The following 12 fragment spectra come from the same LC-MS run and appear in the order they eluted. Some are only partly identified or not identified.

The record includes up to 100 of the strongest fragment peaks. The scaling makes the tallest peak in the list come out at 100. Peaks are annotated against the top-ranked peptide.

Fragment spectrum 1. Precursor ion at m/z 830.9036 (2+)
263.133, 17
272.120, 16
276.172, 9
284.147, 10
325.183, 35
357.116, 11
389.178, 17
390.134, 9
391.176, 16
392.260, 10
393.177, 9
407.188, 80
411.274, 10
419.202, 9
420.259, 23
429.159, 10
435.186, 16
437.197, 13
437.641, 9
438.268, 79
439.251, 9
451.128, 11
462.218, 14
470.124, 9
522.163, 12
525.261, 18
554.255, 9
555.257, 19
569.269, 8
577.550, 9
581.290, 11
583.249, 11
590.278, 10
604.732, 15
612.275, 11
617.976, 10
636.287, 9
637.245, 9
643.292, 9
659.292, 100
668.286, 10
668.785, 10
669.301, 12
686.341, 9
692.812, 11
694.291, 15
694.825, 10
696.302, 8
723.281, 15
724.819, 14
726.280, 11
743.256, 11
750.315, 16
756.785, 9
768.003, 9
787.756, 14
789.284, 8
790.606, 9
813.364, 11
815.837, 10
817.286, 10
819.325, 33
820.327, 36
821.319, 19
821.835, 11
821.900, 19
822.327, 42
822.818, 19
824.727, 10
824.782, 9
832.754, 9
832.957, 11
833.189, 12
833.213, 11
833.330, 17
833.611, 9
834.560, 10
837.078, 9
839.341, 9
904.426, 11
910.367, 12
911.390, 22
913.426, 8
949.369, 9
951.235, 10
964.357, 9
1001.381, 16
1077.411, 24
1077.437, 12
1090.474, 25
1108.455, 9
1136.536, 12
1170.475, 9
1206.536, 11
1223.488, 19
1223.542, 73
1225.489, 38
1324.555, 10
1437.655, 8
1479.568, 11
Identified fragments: no ion series assigned
Candidate: unassigned

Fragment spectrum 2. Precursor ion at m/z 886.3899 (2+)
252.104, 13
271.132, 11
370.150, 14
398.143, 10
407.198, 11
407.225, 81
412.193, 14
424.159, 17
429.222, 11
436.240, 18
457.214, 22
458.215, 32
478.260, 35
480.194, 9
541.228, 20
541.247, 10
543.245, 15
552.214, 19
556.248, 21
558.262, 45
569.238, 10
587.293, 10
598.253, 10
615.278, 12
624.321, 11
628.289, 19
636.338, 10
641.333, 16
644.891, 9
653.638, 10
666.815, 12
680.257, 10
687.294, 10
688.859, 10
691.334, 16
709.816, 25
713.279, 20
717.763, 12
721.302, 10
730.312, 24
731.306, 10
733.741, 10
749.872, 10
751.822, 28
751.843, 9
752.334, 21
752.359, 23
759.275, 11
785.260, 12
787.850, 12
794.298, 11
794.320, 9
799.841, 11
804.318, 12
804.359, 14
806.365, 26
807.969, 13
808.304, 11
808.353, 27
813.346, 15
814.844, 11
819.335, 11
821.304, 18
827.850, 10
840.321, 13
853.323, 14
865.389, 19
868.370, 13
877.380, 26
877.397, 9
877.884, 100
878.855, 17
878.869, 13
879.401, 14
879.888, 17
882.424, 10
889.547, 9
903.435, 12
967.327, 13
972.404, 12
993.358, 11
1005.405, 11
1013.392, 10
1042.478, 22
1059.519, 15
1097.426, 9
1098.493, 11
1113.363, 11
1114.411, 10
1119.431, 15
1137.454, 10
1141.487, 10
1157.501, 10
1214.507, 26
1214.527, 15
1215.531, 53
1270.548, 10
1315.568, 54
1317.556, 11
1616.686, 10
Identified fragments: 407.225: y3, 478.260: y4, 636.338: y6, 879.401: y8, 1042.478: y9, 1157.501: y10, 1214.527: y11, 1315.568: y12, 808.353: y14++, 457.214: b4, 558.262: b5, 615.278: b6, 730.312: b7, 799.841: y14-NH3++, 827.850: y15-H2O++, 541.247: b5-NH3, 598.253: b6-NH3, 713.279: b7-NH3, 1119.431: b10-NH3, 429.222: a4, 877.397: parent-H2O++, 877.884: parent-NH3++
Candidate: VGNWTGDYQDGTAPYK
Reliability: high
Runners-up: nothing close
Calculated monoisotopic mass: 1770.7849 Da
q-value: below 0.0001
Peptide ends: one end was not made by the enzyme
Residues the ladder does not order: V1-G2, N3-W4, Q9-D10, G11-T12, P14-K16

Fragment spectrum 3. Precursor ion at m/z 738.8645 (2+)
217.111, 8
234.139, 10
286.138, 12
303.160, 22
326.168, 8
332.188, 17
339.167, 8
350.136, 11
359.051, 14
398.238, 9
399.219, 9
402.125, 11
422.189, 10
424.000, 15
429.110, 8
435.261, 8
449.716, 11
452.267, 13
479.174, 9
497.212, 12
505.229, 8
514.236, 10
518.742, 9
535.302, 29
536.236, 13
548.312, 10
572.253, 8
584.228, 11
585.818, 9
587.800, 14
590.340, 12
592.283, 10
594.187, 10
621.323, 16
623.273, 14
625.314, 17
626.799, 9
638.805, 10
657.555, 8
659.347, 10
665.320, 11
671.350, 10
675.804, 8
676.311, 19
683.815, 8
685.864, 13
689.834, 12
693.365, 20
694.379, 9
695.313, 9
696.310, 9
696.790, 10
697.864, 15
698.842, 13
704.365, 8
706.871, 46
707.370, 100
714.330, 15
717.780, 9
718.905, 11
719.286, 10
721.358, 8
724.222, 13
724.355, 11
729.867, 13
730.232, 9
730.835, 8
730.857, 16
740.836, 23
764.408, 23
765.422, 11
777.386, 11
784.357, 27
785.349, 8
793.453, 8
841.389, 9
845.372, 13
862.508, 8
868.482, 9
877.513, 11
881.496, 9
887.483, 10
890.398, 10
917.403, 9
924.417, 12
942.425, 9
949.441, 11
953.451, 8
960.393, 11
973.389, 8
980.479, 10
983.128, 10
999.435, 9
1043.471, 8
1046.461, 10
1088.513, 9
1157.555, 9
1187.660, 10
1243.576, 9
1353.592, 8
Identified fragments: 234.139: y2, 535.302: y5, 693.365: y7, 764.408: y8, 877.513: y9, 339.167: b3, 784.357: b7, 841.389: b8, 942.425: b9, 1043.471: b10, 1243.576: b12, 303.160: y3-H2O, 695.313: b6-H2O, 696.310: b6-NH3, 777.386: b8-CH4SO, 924.417: b9-H2O, 729.867: parent-H2O++
Candidate: QD[Dehydrated]LM[Oxidation]NIAGTTLSSK
Reliability: fairly high
Runners-up: nothing close
Calculated monoisotopic mass: 1475.7290 Da
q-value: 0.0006
Residues the ladder does not order: Q1-L3, M4-N5, L11-S12, S13-K14

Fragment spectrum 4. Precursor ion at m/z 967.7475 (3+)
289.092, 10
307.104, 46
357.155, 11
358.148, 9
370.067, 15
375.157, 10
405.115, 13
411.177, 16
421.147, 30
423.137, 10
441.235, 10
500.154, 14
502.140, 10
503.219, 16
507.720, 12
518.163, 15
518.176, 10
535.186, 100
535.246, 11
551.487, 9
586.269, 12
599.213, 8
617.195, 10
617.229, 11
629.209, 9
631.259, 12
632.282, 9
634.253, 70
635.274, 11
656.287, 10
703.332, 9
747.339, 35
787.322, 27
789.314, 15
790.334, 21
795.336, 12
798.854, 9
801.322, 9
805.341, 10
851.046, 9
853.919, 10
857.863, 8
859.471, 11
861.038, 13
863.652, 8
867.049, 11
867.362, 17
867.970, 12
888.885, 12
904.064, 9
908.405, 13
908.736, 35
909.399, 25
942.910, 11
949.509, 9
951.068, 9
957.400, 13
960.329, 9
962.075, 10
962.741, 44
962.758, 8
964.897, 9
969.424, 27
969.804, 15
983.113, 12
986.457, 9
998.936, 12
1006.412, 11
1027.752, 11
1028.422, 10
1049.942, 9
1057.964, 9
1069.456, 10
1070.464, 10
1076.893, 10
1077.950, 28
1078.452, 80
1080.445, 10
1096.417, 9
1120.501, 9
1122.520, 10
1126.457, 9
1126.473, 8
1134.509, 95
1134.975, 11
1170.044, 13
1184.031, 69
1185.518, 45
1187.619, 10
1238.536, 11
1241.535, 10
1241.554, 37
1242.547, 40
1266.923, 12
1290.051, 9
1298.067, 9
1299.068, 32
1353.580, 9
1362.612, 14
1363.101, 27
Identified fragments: 307.104: y2, 421.147: y3, 535.186: y4, 634.253: y5, 747.339: y6, 1057.964: y18++, 411.177: b3, 656.287: b6, 787.322: b7, 1126.473: b10, 1028.422: b18++, 1077.950: b19++, 1134.509: b20++, 1184.031: b21++, 1298.067: b23++, 289.092: y2-H2O, 518.163: y4-NH3, 617.229: y5-NH3, 1362.612: y24-NH3++, 801.322: b14-H2O++, 857.863: b15-H2O++, 1069.456: b19-NH3++, 1353.580: b24-NH3++, 962.075: parent-NH3+++, 357.155: int MPQ, 503.219: int PQNY
Candidate: C[Carbamidomethyl]IHSSAMPQNYQDSLGHEVIVNNQC[Carbamidomethyl]
Reliability: fairly high
Runners-up: nothing close
Calculated monoisotopic mass: 2900.2640 Da
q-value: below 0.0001
Peptide ends: one end was not made by the enzyme
Residues the ladder does not order: C1-H3, S4-A6, P8-N10, Y11-E18, Q24-C25

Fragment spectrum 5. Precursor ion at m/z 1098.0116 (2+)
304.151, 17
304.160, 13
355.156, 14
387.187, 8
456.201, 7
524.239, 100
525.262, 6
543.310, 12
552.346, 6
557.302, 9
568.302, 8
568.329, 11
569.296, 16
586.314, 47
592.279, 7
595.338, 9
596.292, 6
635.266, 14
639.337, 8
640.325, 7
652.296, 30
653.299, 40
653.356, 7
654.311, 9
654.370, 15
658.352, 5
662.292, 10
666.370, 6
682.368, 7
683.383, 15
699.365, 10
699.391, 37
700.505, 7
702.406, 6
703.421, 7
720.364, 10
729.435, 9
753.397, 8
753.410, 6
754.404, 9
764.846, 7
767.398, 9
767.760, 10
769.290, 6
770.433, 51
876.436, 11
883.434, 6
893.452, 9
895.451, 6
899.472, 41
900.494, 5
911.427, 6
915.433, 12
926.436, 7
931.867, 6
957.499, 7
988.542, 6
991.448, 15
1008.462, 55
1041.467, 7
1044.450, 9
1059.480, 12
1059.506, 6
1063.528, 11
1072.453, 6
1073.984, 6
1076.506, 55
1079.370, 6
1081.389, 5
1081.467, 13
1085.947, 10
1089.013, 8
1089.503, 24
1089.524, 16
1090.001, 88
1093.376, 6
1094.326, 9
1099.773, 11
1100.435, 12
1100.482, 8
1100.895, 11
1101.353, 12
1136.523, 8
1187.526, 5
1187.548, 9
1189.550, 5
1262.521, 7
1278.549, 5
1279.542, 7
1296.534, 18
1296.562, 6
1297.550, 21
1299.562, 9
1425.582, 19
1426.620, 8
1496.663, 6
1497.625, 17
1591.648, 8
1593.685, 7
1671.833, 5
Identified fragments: 304.160: y2, 524.239: y4, 652.296: y5, 893.452: y7, 1008.462: y8, 1136.523: y9, 1296.562: y10, 1425.582: y11, 1496.663: y12, 926.436: y15++, 1041.467: y17++, 586.314: b5, 699.391: b6, 770.433: b7, 899.472: b8, 1059.506: b9, 1187.548: b10, 1671.833: b14, 635.266: y5-NH3, 876.436: y7-NH3, 991.448: y8-NH3, 1278.549: y10-H2O, 1279.542: y10-NH3, 568.302: b5-H2O, 569.296: b5-NH3, 682.368: b6-NH3, 753.410: b7-NH3, 1089.013: parent-H2O++, 1089.503: parent-NH3++, 1089.524: parent-H2O++ iso1
Candidate: ITEAK[Carbamyl]LAEC[Carbamidomethyl]QDQLQGYER
Reliability: fairly high
Runners-up: nothing close
Calculated monoisotopic mass: 2194.0324 Da
Residues the ladder does not order: T2-E3, A4-K5, Q12-L13, G15-Y16, E17-R18

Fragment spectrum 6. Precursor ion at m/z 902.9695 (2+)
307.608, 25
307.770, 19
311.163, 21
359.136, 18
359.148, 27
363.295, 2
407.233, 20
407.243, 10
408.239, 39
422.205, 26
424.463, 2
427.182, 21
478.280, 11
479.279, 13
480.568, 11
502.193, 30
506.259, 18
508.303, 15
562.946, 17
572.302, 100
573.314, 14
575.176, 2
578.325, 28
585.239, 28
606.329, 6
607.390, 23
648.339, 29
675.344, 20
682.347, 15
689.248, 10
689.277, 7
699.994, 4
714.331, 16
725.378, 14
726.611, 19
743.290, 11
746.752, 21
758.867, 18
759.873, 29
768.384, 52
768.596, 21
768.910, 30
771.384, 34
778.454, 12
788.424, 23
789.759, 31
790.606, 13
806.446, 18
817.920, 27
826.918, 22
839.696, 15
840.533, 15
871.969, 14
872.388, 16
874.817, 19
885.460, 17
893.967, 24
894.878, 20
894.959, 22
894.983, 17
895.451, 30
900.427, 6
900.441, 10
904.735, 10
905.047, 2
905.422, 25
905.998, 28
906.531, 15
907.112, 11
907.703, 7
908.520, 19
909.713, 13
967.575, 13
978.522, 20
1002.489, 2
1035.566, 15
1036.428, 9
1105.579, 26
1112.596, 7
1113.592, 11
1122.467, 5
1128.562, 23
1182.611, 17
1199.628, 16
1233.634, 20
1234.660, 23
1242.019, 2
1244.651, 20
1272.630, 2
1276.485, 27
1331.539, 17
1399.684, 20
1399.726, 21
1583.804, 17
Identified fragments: 572.302: y5, 771.384: y7, 900.441: y8, 1112.596: y10, 1199.628: y11, 768.384: y14++, 817.920: y15++, 407.243: b4, 478.280: b5, 606.329: b6, 806.446: b8, 1105.579: b11, 1233.634: b12, 682.347: y6-H2O, 1182.611: y11-NH3, 759.873: y14-NH3++, 675.344: b7-H2O, 788.424: b8-H2O, 778.454: a8, 893.967: parent-H2O++
Candidate: AVVHAQSLVEAQPNVDK
Reliability: high
Runners-up: nothing close
Calculated monoisotopic mass: 1803.9479 Da
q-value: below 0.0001
Peptide ends: one end was not made by the enzyme
Residues the ladder does not order: A1-V2, P13-K17

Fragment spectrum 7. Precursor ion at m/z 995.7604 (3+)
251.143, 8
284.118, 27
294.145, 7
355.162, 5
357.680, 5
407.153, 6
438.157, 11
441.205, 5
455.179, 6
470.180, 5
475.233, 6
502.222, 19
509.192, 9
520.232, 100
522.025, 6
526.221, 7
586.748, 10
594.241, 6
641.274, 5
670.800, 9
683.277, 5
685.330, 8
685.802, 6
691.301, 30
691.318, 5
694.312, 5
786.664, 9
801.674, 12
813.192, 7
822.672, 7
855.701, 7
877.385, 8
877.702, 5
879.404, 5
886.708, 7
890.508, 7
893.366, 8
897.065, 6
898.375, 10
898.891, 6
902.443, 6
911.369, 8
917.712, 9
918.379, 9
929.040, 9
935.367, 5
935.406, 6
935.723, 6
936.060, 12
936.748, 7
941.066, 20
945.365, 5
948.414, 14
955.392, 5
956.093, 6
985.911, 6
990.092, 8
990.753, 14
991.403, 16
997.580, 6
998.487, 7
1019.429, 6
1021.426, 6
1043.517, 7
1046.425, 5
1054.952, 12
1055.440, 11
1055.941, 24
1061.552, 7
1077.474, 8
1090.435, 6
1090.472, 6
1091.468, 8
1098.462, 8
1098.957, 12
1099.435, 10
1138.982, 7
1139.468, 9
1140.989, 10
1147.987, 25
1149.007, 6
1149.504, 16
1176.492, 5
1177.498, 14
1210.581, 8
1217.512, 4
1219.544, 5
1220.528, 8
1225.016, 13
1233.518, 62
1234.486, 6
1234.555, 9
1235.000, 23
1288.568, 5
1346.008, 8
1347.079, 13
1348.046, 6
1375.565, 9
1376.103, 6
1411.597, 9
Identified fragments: 294.145: y3, 520.232: y5, 691.301: y7, 877.385: y9, 1077.474: y11, 683.277: b6, 1019.429: b17++, 1054.952: b18++, 1098.462: b19++, 1147.987: b20++, 1176.492: b21++, 1233.518: b22++, 502.222: y5-H2O, 898.891: y17-H2O++, 594.241: b5-H2O, 1046.425: b18-NH3++, 1138.982: b20-H2O++, 1139.468: b20-NH3++, 1225.016: b22-NH3++, 990.092: parent-NH3+++, 1098.957: b19++ iso1
Candidate: LHC[Carbamidomethyl]NSAC[Carbamidomethyl]LTNTIHC[Carbamidomethyl]PEEASVGNPEGAF
Reliability: fairly high
Runners-up: nothing close
Calculated monoisotopic mass: 2984.2851 Da
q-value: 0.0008
Peptide ends: one end was not made by the enzyme
Residues the ladder does not order: L1-A6, C7-E16, P23-E24, G25-F27

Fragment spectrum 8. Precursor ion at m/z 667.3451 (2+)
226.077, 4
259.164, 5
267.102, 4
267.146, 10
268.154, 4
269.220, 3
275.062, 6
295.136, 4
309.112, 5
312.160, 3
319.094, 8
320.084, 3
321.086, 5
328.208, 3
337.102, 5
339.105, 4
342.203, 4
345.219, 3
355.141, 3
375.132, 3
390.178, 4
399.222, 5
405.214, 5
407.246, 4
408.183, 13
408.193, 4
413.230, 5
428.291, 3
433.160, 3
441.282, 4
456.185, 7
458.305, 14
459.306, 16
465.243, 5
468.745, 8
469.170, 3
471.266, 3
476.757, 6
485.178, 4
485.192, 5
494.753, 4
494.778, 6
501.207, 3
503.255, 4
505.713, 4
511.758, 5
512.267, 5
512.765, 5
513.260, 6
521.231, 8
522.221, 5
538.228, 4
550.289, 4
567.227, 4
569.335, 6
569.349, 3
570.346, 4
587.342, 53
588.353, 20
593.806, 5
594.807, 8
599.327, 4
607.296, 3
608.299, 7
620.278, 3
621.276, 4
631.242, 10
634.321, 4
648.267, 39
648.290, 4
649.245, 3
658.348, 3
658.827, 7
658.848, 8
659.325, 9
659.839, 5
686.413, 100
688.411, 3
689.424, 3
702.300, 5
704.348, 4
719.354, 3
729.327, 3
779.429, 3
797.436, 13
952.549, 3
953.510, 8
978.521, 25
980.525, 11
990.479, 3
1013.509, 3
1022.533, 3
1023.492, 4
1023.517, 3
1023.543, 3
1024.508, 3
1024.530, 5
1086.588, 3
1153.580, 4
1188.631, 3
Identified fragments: 345.219: y3, 458.305: y4, 587.342: y5, 686.413: y6, 797.436: y7, 399.222: y7++, 593.806: y10++, 295.136: b2, 648.267: b5, 569.335: y5-H2O, 779.429: y7-H2O, 511.758: y9-NH3++, 631.242: b5-NH3, 729.327: b6-H2O, 267.146: a2, 658.827: parent-NH3++, 413.230: int EILG, 659.325: parent-NH3++ iso1
Candidate: FFNQQ[Ammonia-loss]VEILGR
Reliability: medium
Runners-up: nothing close

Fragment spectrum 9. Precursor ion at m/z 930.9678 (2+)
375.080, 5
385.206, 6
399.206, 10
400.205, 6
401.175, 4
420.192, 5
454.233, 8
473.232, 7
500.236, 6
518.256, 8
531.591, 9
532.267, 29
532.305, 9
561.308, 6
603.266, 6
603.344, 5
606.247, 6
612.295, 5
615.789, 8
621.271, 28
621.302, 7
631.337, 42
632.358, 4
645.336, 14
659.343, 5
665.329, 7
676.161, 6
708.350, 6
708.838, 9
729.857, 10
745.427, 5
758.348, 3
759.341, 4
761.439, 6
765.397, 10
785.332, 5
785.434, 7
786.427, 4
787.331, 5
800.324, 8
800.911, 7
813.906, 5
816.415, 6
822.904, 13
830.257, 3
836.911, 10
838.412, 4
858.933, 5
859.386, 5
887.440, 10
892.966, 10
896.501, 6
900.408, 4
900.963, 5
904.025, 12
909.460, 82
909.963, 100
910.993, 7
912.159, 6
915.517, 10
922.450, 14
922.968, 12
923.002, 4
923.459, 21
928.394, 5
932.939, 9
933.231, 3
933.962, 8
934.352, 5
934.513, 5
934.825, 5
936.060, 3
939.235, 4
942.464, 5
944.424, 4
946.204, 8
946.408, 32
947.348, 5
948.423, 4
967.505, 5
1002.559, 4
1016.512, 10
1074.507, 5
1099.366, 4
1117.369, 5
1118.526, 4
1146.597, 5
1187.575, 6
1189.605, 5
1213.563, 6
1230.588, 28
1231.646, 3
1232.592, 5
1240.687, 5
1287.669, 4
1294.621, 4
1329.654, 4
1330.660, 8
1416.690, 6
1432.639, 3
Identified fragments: 621.271: y4, 758.348: y5, 859.386: y6, 946.408: y7, 1230.588: y9, 615.789: y9++, 1329.654: y10, 665.329: y10++, 729.857: y11++, 532.267: b5, 631.337: b6, 915.517: b8, 1002.559: b9, 603.266: y4-H2O, 928.394: y7-H2O, 1213.563: y9-NH3, 603.344: a6, 922.450: parent-NH3++
Candidate: AFALEVIK[Carbamyl]STHQC[Carbamidomethyl]WK
Reliability: fairly high
Runners-up: nothing close
Calculated monoisotopic mass: 1859.9352 Da
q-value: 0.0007
Residues the ladder does not order: A1-L4, I7-K8, Q12-K15

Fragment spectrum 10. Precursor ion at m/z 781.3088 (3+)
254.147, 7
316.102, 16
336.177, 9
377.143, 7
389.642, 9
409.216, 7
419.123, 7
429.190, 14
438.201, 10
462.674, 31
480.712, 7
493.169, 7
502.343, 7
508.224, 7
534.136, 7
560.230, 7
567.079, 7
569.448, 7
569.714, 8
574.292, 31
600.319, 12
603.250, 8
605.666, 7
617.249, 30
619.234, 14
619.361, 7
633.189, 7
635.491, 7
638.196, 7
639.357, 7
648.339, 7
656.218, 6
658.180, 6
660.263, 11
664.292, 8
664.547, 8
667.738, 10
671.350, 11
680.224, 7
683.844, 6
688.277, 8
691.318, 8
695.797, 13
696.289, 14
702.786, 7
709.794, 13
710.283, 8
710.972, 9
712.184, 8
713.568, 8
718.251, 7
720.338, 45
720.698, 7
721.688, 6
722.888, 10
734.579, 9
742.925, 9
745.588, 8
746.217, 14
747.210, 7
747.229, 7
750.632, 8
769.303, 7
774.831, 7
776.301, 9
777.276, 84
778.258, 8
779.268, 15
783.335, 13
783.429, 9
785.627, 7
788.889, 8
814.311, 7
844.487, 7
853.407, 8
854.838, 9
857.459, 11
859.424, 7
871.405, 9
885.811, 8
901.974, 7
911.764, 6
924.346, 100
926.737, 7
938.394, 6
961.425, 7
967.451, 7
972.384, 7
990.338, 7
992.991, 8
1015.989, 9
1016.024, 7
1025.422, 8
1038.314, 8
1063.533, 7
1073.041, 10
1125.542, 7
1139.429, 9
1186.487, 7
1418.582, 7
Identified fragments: 316.102: y2, 429.190: y3, 560.230: y4, 617.249: y5, 777.276: y6, 924.346: y7, 462.674: y7++, 569.714: y9++, 574.292: b6, 671.350: b7, 336.177: b7++, 480.712: b9++, 660.263: b12++, 1418.582: b13, 709.794: b13++, 783.335: b14++, 409.216: b5-H2O, 1186.487: b11-H2O, 854.838: b15-NH3++, 419.123: int C[Carbamidomethyl]EE
Candidate: GGSKPFPC[Carbamidomethyl]EEDDVFC[Carbamidomethyl]GMLHC[Carbamidomethyl]
Reliability: high
Runners-up: nothing close
Calculated monoisotopic mass: 2340.9272 Da
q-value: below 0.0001
Peptide ends: one end was not made by the enzyme
Residues the ladder does not order: G1-F6, C8-E9, E10-D11, H19-C20

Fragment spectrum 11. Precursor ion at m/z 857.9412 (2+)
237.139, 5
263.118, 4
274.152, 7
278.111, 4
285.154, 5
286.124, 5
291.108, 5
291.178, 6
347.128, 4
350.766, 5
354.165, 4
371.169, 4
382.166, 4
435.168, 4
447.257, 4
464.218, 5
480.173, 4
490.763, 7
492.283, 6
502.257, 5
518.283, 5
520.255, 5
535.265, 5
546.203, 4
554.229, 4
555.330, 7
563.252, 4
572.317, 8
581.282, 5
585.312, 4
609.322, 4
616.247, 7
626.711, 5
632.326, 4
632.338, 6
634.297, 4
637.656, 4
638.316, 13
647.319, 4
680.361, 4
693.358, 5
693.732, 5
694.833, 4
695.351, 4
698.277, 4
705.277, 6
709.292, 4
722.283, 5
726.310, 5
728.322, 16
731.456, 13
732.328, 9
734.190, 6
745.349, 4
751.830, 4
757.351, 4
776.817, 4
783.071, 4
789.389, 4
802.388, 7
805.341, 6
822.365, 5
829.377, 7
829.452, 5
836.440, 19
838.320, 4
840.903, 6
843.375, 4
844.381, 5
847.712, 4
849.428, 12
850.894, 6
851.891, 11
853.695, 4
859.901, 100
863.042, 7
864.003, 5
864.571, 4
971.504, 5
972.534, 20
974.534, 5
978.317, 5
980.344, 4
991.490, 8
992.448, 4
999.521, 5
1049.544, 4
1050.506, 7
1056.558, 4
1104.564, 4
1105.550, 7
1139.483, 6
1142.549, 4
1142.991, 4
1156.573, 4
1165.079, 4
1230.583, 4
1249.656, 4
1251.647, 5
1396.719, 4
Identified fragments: 447.257: y4, 632.338: y6, 972.534: y9, 1249.656: y11, 1396.719: y12, 563.252: b4-NH3, 291.178: a2, 849.428: parent-NH3++
Candidate: K[Carbamyl]FFNYINLNAVSNK
Reliability: low
Runners-up: nothing close

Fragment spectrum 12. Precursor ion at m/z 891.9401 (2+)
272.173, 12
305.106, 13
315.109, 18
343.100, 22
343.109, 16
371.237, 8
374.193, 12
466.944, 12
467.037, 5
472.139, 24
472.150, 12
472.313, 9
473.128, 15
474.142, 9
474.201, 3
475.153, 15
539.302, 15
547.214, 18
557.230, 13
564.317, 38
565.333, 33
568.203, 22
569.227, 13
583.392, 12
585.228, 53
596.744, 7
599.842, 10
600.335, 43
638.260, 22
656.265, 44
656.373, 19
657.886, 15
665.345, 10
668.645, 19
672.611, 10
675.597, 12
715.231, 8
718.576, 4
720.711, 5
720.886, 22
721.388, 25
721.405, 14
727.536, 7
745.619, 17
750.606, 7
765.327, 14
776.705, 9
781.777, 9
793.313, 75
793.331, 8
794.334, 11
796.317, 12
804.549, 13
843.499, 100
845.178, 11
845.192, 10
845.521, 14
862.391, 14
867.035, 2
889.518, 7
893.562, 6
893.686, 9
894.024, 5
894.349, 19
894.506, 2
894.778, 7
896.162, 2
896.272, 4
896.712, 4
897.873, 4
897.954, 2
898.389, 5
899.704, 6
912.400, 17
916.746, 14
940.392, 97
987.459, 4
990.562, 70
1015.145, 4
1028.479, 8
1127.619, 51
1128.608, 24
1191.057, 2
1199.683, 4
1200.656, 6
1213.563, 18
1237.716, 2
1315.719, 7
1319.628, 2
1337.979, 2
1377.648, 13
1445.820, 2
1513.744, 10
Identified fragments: 272.173: y2, 371.237: y3, 583.392: y5, 843.499: y7, 990.562: y8, 1127.619: y9, 564.317: y9++, 599.842: y10++, 656.373: y11++, 720.886: y12++, 343.109: b3, 472.150: b4, 585.228: b5, 656.265: b6, 793.331: b7, 940.392: b8, 568.203: b5-NH3, 638.260: b6-H2O, 315.109: a3, 557.230: a5, 765.327: a7, 912.400: a8, 721.388: y12++ iso1
Candidate: C[Carbamidomethyl]AQ[Ammonia-loss]ELAHFPYIVVPR
Reliability: medium
Runners-up: nothing close

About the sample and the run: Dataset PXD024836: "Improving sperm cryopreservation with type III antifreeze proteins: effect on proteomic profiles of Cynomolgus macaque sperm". The study asks how antifreeze protein III (AFP III) protects cynomolgus macaque sperm during cryopreservation. Sperm proteomes of three groups were compared: fresh sperm, sperm frozen-thawed without AFP III, and sperm frozen-thawed with 0.1 µg/ml AFP III. Washed sperm were sonicated in lysis buffer, and protein was quantified by BCA and digested with trypsin. Peptides were separated on a 25 cm C18 column with a nanoElute UHPLC and analysed label-free on a timsTOF Pro in PASEF mode. Recorded for this sample: organism: Macaca fascicularis; material: sperm. The proteins underwent trypsin digestion. Instrument for these spectra: timsTOF Pro.